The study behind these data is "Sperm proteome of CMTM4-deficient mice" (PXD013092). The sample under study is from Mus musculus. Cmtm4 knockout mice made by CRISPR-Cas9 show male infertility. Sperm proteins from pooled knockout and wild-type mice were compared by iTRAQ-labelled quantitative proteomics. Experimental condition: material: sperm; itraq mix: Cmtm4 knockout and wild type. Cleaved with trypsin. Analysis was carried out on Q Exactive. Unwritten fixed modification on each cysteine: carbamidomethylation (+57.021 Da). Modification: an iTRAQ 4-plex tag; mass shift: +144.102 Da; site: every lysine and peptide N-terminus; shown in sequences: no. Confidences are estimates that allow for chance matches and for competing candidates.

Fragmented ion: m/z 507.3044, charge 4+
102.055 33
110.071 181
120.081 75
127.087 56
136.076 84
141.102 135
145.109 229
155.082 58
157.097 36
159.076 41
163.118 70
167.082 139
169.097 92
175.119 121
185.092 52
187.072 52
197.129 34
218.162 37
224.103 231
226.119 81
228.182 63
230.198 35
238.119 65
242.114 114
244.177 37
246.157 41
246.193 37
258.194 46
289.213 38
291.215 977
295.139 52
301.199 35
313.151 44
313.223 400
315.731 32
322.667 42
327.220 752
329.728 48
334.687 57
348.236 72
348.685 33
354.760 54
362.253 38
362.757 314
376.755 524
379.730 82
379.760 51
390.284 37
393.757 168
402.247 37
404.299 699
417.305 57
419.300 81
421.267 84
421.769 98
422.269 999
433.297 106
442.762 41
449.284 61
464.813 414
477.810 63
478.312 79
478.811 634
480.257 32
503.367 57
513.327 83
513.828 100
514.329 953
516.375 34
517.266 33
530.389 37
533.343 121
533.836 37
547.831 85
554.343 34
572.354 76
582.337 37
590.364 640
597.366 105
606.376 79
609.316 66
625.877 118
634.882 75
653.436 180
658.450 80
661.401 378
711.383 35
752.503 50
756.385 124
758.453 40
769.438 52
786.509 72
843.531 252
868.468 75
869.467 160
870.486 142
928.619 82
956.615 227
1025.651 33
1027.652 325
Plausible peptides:
1. KLQQGIAPSGPAGELK, 99%
Mods: only the fixed ones
Formula: C82[13C]9H156N23[15N]3O25
Precursor error: -3.1 ppm
Intensity explained: 60%
Bonds covered: 14 of 15
Protein match: Nucleobindin-2 (Nucb2, P81117)
Location: 400-415
Measured neutral mass: 2025.188 Da
Fragment annotation: 291.215 y1 | 404.299 y2 | 533.343 y3 | 590.364 y4 | 661.401 y5 | 758.453 y6 | 379.730 y6^2+ | 417.305 b1 | 530.389 b2 | 658.450 b3 | 329.728 b3^2+ | 786.509 b4 | 393.757 b4^2+ | 843.531 b5 | 422.269 b5^2+ | 956.615 b6 | 478.811 b6^2+ | 1027.652 b7 | 514.329 b7^2+ | 606.376 b9^2+ | 634.882 b10^2+ | 572.354 y4-H2O | 554.343 b8-NH3^2+ | 597.366 b9-H2O^2+ | 625.877 b10-H2O^2+ | 928.619 a6 | 127.087 internal GP-CO | 141.102 internal AP-CO | 155.082 internal GP | 157.097 internal PS-CO | 159.076 internal GE-CO | 167.082 internal PS-H2O | 169.097 internal AP | 185.092 internal PS | 187.072 internal GE | 224.103 internal PSG-H2O | 226.119 internal GPA | 242.114 internal PSG | 313.151 internal APSG | 102.055 imm E | 145.109 cleaved tag